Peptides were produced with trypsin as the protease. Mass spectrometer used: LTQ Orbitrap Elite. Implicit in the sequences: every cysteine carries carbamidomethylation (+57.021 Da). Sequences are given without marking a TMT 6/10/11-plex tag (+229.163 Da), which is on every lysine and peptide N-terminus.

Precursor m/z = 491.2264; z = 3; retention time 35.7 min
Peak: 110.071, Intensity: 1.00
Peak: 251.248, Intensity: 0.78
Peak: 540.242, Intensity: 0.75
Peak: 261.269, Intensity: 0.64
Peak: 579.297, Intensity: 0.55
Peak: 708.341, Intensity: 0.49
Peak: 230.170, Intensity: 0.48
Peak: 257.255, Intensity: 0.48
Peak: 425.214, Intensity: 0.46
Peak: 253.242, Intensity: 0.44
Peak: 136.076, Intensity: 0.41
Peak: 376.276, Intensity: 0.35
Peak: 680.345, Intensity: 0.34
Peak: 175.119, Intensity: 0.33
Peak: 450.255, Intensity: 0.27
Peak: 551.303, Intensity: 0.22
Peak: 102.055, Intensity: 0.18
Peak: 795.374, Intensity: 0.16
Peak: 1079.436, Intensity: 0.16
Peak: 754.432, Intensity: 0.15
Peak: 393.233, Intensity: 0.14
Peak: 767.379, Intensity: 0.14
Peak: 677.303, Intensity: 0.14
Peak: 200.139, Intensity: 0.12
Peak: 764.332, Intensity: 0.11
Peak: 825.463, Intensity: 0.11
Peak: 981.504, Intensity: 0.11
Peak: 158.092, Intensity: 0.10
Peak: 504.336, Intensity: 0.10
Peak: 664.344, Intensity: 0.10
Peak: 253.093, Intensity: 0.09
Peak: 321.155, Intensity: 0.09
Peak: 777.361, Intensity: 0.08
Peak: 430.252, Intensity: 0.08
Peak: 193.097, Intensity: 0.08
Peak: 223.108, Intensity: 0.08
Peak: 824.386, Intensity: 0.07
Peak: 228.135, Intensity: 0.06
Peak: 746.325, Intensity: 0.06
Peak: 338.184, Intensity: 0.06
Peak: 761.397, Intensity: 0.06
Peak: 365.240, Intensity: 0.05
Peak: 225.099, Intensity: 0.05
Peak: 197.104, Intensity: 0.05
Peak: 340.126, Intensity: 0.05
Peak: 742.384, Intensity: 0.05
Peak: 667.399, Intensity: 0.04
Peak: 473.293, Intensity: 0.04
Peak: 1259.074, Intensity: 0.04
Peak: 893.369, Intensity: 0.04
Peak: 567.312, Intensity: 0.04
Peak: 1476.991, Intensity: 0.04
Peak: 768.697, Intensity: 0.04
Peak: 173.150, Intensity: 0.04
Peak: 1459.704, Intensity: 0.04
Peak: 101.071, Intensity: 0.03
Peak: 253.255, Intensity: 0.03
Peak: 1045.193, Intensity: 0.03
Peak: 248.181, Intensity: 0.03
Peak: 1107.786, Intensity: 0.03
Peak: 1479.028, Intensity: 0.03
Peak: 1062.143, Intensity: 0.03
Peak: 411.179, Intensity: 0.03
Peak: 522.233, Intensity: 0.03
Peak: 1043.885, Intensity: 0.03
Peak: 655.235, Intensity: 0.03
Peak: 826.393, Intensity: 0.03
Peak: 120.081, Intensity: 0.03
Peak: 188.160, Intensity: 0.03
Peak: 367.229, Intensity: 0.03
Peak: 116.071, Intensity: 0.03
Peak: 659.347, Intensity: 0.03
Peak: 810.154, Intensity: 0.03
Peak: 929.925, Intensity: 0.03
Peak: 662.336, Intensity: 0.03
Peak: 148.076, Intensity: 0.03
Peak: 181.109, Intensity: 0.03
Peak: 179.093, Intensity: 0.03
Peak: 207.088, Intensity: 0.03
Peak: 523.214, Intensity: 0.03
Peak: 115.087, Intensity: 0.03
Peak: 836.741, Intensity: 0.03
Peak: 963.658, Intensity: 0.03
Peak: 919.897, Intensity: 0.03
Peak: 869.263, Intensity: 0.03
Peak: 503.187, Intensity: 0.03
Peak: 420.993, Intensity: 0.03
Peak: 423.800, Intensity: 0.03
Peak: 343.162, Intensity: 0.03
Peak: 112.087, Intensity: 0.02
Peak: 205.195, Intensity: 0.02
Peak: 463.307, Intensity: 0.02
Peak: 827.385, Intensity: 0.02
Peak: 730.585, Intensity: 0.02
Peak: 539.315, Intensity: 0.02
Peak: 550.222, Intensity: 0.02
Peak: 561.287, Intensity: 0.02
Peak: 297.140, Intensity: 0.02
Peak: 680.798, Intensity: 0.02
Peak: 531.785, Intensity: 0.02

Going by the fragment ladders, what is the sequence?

The neutral mass calculated from the precursor m/z 491.2264 and charge 3+ is 1470.657 Da.

y series, read from the C-terminus, beginning at water plus a proton (19.018):
y1 175.119: +156.101 = R
y2 338.184: +163.065 = Y
y3 425.214: +87.030 = S
y4 540.242: +115.028 = D
y5 677.303: +137.061 = H
y6 764.332: +87.029 = S
y7 893.369: +129.037 = E
y 1079.436: +186.067 = a gap, perhaps W, or A + D, or E + G
The gap from the last y ion to the whole peptide (MH+) is 392.23, which corresponds to Y with the terminal +229.16

b fragments, read from the N-terminus, starting with one proton (1.007):
b1 393.233: +392.226 = Y with the terminal +229.16
b2 450.255: +57.022 = G
b3 579.297: +129.042 = E
b4 708.341: +129.044 = E
b5 795.374: +87.033 = S

Sequence matched: YGEESHDSYR (theoretical mass 1470.658 Da).

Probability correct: 0.99
Peak labels: 175.119 = y1, 338.184 = y2, 425.214 = y3, 540.242 = y4, 677.303 = y5, 764.332 = y6, 893.369 = y7, 1079.436 = y9, 393.233 = b1, 450.255 = b2, 579.297 = b3, 708.341 = b4, 795.374 = b5, 158.092 = y1-NH3, 321.155 = y2-NH3, 522.233 = y4-H2O, 523.214 = y4-NH3, 746.325 = y6-H2O, 561.287 = b3-H2O, 777.361 = b5-H2O, 365.240 = a1, 551.303 = a3, 680.345 = a4, 767.379 = a5, 197.104 = int(SH-CO), 207.088 = int(SH-H2O), 225.099 = int(SH), 253.093 = int(HD), 340.126 = int(SHD), 503.187 = int(HDSY), 102.055 = imm(E), 110.071 = imm(H), 112.087 = imm(R-NH3), 136.076 = imm(Y), 230.170 = intact tag